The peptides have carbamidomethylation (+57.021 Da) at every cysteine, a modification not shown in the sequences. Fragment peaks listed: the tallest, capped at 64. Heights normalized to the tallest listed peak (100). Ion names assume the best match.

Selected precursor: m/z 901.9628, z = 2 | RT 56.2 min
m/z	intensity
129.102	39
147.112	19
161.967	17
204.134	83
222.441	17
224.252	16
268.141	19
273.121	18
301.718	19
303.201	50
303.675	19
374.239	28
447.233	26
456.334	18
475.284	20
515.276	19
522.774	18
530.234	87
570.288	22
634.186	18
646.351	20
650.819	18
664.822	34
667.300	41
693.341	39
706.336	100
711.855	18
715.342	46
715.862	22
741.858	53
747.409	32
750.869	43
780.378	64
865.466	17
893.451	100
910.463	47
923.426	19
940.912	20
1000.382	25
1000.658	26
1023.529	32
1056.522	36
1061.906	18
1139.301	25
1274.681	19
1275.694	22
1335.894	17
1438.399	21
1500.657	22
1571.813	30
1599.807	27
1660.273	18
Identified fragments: y1 = 147.11 | y2 = 204.13 | y3 = 303.20 | y4 = 374.24 | y5 = 475.28 | y7 = 646.35 | y8 = 747.41 | y9 = 910.46 | y10 = 1023.53 | b2 = 268.14 | b4 = 530.23 | b5 = 667.30 | b6 = 780.38 | b7 = 893.45 | b8 = 1056.52 | b11^2 = 664.82 | b12^2 = 715.34 | b13^2 = 750.87 | b14 = 1599.81 | y1-H2O = 129.10 | b9-H2O^2 = 570.29 | b12-H2O^2 = 706.34 | b13-H2O^2 = 741.86 | a7 = 865.47 | TGN internal = 273.12
Likeliest peptide: (-17.03)-QRFDHILYTGNTAVGK, 99%
Modified residues: cyclisation to pyroglutamate on the N-terminus | Monoisotopic mass: 1801.9111 Da | Mass error: -0.0 ppm | Explained intensity: 66% | Backbone bonds with an ion: 12 of 15 | Neutral mass: 1801.911 Da | Residues the ladder does not order: Q1-R2, F3-D4, G10-N11

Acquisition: The sample was sourced from Mus musculus. Recorded for this sample: strain: CD-1 IGS. enzyme=trypsin. Run on Orbitrap Fusion.